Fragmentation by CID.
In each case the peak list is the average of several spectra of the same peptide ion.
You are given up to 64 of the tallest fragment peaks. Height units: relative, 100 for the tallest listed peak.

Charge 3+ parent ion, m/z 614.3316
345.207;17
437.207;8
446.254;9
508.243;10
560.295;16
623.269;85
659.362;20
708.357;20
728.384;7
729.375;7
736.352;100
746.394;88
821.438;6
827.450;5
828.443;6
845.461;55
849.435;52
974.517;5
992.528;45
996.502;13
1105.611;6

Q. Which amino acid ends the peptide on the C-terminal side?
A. K (lysine).

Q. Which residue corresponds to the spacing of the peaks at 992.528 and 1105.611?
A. Gap 113.083: leucine or isoleucine (L/I), residue mass 113.084.

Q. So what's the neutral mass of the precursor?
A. Result 1839.973 Da; calc: (m/z − 1.00728) × 3.

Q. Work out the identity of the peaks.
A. y3 (345.21), b4 (437.21), y4 (446.25), b5 (508.24), y5 (560.30), b6 (623.27), y6 (659.36), a7 (708.36), y7-H2O (728.38), b7 (736.35), y7 (746.39), a8 (821.44), y8-H2O (827.45), y8 (845.46), b8 (849.44), y9-H2O (974.52), y9 (992.53), b9 (996.50), y10 (1105.61)

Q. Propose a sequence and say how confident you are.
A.
1. HVAEADIIFVSVNTPTK - high

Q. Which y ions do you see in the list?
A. y3, y4, y5, y6, y7, y8, y9 and y10.